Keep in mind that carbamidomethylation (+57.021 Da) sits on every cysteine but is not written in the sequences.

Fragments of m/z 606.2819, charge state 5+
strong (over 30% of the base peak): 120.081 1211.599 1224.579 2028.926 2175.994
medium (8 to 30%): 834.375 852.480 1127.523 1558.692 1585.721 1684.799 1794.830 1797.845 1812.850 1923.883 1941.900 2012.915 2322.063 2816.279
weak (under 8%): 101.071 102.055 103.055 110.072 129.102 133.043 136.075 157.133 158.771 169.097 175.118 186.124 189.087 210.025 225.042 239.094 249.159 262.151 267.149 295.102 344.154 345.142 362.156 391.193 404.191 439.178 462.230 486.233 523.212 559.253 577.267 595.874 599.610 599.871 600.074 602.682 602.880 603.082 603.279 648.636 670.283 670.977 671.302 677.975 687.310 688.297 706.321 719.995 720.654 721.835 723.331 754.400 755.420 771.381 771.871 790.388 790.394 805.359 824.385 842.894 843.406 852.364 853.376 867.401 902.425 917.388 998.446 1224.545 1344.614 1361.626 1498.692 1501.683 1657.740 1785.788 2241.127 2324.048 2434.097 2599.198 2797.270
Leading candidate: EDKGFQFFSEQVSHHPPISACHAESR, 0.99
Molecular formula: C132H191N39O42S; Monoisotopic mass: 3026.3730 Da; Mass error: +0.1 ppm; Source protein: Oxysterol-binding protein-related protein 3 (OSBPL3, Q9H4L5); Protein positions: 618-643; Observed mass: 3026.373 Da
Peak identities: 175.118 y1; 262.151 y2; 391.193 y3; 462.230 y4; 917.388 y8; 1127.523 y10; 1224.579 y11; 1361.626 y12; 1498.692 y13; 1585.721 y14; 1684.799 y15; 842.894 y15^2+; 1812.850 y16; 1941.900 y17; 2028.926 y18; 2175.994 y19; 577.267 b5; 721.835 b12^2+; 1344.614 y12-17; 1794.830 y16-18; 1923.883 y17-18; 2434.097 y21-17; 559.253 b5-18; 687.310 b6-18; 688.297 b6-17; 344.154 b6-18^2+; 834.375 b7-18; 1785.788 b15-18; 102.055 a1; 602.682 prec-18^5+; 602.880 prec-17^5+; 186.124 int. KG; 345.142 int. SEQ; 362.156 int. SHH; 101.071 imm Q; 110.072 imm H; 120.081 imm F; 133.043 imm C(cam); 603.082 prec-17^5+ 13C; 603.279 prec-17^5+ 13C2

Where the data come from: The sample under study is from Homo sapiens. Recorded for this sample: strain: HCT116; material: cells; treatment: DSP crosslinking; extract: immunoprecipitation, on-bead tryptic digest. Digestion: trypsin. The experiment used Q Exactive Plus as its mass spectrometer. The peak lists were processed by MaxQuant, which moves fragments of known charge to their 1+ m/z.